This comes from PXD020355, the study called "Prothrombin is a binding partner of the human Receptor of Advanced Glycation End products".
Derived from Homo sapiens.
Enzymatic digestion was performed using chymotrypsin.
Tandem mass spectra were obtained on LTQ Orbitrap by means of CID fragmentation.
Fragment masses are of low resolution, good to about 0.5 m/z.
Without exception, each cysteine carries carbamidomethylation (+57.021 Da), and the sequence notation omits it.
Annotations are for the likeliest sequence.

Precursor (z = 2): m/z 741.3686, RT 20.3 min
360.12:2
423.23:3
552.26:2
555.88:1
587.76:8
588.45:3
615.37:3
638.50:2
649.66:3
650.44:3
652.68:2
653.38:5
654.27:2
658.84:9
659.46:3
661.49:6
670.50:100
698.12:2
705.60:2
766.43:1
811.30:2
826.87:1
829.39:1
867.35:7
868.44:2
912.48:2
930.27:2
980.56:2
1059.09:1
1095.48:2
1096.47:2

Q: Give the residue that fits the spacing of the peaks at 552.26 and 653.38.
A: Delta = 101.12; match: threonine (T) (residue mass 101.05).

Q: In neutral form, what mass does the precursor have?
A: Neutral mass = 2 × (m/z − 1.00728) = 1480.723 Da.

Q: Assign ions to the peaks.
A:
y3: 423.23
y4: 552.26
y5: 653.38
y7: 867.35
y11²⁺: 670.50
b6: 615.37
b12²⁺: 658.84
y11-H2O²⁺: 661.49
y5 13C: 654.27
y7 13C: 868.44

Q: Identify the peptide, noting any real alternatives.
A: AAPM(ox)DITLTETRF (very high)

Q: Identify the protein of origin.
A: C4b-binding protein alpha chain (C4BPA, P04003), residues 59 to 71.